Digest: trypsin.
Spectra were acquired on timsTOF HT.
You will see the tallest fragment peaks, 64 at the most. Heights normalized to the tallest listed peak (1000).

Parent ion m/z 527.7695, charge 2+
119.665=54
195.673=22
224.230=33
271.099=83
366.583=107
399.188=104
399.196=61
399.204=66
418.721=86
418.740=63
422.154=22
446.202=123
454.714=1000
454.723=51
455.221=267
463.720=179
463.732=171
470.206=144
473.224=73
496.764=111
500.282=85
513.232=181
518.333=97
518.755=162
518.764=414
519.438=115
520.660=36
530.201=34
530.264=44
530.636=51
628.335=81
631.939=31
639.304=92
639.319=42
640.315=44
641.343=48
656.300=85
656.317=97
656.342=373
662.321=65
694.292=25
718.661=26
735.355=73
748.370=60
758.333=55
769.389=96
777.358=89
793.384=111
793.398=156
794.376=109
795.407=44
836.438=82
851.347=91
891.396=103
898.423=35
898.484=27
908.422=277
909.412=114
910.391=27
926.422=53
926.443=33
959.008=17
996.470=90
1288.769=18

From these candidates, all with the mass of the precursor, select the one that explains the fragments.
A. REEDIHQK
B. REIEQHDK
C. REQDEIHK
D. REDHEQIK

Choice B (REIEQHDK). The b and y ion matches total 4 for A, 8 for B, 4 for C and 4 for D.

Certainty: probable, 95%
Annotated peaks: {"b7 2+": 454.714, "prec-H2O 2+": 518.764, "b5": 656.342, "b7": 908.422, "b6": 793.398, "b7-NH3 2+": 446.202, "b7-NH3": 891.396, "y6": 769.389, "b5-NH3": 639.304, "y5": 656.300, "y3": 399.196, "y7": 898.423}